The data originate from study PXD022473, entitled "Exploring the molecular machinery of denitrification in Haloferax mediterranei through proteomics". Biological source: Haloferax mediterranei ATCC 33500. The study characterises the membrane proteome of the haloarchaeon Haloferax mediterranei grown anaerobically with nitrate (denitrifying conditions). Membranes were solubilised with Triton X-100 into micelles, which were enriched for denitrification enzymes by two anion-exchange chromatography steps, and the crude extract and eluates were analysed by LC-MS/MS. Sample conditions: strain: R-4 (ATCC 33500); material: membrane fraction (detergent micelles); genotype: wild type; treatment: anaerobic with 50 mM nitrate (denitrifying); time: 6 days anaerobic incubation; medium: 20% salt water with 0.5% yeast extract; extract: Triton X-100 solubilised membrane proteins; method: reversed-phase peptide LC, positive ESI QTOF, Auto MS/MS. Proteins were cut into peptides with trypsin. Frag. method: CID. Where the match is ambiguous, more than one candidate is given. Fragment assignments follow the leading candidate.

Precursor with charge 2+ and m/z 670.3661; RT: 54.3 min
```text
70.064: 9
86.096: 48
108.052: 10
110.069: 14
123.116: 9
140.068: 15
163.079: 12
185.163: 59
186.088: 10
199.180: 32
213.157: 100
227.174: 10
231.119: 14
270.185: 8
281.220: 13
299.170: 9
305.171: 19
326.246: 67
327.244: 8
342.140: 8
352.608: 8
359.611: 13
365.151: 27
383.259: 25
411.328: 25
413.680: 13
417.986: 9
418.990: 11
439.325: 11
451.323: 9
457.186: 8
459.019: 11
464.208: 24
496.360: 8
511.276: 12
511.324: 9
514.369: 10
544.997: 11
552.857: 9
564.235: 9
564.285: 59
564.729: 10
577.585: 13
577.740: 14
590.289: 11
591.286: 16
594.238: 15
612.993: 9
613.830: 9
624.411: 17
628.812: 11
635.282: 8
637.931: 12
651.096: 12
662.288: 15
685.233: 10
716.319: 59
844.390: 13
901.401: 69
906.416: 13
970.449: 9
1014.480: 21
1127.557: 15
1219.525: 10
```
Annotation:
* 70.064 = imm(P)
* 86.096 = imm(L/I)
* 185.163 = a2
* 186.088 = internal-GQ
* 199.180 = internal-LI-CO
* 213.157 = b2
* 227.174 = internal-LI
* 299.170 = internal-IGQ
* 326.246 = b3
* 413.680 = y7-H2O²⁺
* 439.325 = b4
* 564.285 = y10²⁺
* 613.830 = y11²⁺
* 624.411 = b6
* 716.319 = y6
* 844.390 = y7
* 901.401 = y8
* 1014.480 = y9
* 1127.557 = y10
Best match: LVLIGQPEEEGR (99%)
Modified residues: none
Error: +2.5 ppm
Bond coverage: 6 of 11
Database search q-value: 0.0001